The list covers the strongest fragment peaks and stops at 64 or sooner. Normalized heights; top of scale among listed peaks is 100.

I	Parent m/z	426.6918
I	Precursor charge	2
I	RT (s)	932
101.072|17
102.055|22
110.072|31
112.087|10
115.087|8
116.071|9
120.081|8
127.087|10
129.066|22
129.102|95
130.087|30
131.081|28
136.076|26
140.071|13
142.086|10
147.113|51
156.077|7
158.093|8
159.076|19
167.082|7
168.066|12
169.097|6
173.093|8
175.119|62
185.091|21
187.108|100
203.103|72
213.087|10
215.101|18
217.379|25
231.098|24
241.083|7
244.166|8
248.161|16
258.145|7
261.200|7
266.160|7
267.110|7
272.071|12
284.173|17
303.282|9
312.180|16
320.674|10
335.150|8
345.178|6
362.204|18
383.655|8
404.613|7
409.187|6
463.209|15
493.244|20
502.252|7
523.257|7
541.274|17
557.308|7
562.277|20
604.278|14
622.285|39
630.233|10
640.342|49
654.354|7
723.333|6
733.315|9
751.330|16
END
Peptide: TEEMNTK
How sure: secure
Next best: nothing close
Modified residues: none
Molecular formula: C33H57N9O15S
Monoisotopic mass: 851.3695 Da
Precursor mass error: -0.5 ppm
Matched intensity: 37%
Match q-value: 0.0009
Protein match: Liprin-alpha-2 (PPFIA2, O75334)
Measured neutral mass: 851.369 Da
Peak labels:
102.055  Imm-E
129.102  y1-H2O
130.087  y1-NH3
147.113  y1
203.103  a2
213.087  b2-H2O
231.098  b2
248.161  y2
345.178  y3-NH3
362.204  y3
493.244  y4
604.278  y5-H2O
622.285  y5
733.315  y6-H2O
751.330  y6

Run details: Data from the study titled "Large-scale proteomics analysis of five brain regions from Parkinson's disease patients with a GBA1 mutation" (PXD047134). The sample derives from Homo sapiens. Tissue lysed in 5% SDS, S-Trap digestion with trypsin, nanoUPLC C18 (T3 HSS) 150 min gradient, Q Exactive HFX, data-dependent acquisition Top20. Conditions of this sample: material: brain tissue; clinical group: idiopathic Parkinson's disease. enzyme=trypsin. Fragmentation was done with HCD.